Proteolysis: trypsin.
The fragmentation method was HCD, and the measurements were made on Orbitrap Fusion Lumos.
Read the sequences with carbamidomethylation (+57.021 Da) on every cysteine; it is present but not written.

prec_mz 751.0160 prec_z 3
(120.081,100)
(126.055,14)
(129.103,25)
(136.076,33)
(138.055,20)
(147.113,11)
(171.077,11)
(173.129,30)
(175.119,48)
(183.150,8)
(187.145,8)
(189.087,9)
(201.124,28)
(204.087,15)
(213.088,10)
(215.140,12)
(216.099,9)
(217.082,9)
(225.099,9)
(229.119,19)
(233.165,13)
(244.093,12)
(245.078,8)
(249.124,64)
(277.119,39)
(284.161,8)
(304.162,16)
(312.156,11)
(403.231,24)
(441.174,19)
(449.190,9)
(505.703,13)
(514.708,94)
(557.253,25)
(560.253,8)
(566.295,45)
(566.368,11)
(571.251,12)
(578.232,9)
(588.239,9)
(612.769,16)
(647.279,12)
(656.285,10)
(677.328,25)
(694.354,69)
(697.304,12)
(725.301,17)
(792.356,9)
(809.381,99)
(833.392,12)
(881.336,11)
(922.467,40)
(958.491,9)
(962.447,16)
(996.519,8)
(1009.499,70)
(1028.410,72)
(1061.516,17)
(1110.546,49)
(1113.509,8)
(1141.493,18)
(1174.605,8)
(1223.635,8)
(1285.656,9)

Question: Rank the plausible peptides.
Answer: FQ(+0.98)SSHHSTDITSLDQYVER (0.98)

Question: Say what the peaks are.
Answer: 175.119 is y1 +R, 304.162 is y2 +E, 403.231 is y3 +V, 566.295 is y4 +Y, 694.354 is y5 +Q, 809.381 is y6 +D, 922.467 is y7 +L, 1009.499 is y8 +S, 1110.546 is y9 +T, 1223.635 is y10 +I, 277.119 is b2 +FQ(+0.98), 588.239 is b5 +SSH, 725.301 is b6 +H, 1028.410 is b9 +STD, 514.708 is b9++, 1141.493 is b10 +I, 571.251 is b10++, 677.328 is y5-NH3, 792.356 is y6-NH3, 505.703 is b9-H2O++, 612.769 is b11-H2O++, 656.285 is b12-H2O++, 249.124 is a2, 697.304 is a6, 171.077 is internal ST-H2O, 173.129 is internal SL-CO, 187.145 is internal IT-CO, 189.087 is internal ST, 201.124 is internal SL, 215.140 is internal IT, 216.099 is internal DQ-CO, 217.082 is internal Q(+0.98)S, 225.099 is internal SH, 229.119 is internal DI, 244.093 is internal DQ, 441.174 is internal Q(+0.98)SSH, 449.190 is internal SSHH, 120.081 is F immonium, 136.076 is Y immonium

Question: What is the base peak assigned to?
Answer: The ion observed at m/z 120.081 is F immonium. It represents the immonium ion of phenylalanine.